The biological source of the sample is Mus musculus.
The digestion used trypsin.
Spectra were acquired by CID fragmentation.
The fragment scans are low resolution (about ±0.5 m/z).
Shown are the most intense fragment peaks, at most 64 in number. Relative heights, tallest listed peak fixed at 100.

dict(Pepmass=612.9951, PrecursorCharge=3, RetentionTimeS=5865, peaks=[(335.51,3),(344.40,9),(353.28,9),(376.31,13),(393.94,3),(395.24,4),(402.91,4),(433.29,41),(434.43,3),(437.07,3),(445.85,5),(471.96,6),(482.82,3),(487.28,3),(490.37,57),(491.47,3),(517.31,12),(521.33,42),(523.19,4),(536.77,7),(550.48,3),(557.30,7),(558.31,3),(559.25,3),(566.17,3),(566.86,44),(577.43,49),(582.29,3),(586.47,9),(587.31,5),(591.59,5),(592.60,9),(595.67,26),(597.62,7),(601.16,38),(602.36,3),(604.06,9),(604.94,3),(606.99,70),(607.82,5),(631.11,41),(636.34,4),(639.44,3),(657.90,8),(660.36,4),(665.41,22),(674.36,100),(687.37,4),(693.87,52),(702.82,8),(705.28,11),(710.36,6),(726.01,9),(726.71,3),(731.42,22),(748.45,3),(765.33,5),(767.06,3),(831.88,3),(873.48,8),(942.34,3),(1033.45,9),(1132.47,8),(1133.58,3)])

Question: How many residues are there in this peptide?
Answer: 12 residues in total.

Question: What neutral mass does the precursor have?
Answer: First m/z − 1.00728, then × 3: 1835.963 Da.

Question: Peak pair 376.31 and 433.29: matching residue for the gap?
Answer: Observed 56.98, residue mass 57.02, matched to glycine (G).

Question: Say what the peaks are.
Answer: y1 at 376.31 | y2 at 433.29 | y3 at 490.37 | y4 at 577.43 | y5 at 705.28 | y5^2+ at 353.28 | y6^2+ at 402.91 | y7^2+ at 482.82 | b4 at 710.36 | b5 at 873.48 | b6 at 1033.45 | b6^2+ at 517.31 | b7^2+ at 566.86 | b8^2+ at 631.11 | b9^2+ at 674.36 | b10^2+ at 702.82 | y5-H2O at 687.37 | b9-H2O^2+ at 665.41 | b10-H2O^2+ at 693.87 | precursor-H2O^3+ at 606.99 | y2 isotope at 434.43 | y3 isotope at 491.47

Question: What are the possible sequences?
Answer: [TMT6plex]-FYGLYC[Carbamidomethyl]VQSGGK[TMT6plex]
Confidence: very high
Not ruled out: none found

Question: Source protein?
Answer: Phosphatidylinositol 4-phosphate 5-kinase type-1 gamma (Pip5k1c, O70161), residues 220 to 231.

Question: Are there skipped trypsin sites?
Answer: There are none.

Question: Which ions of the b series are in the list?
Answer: b4, b5, b6, b7, b8, b9 and b10.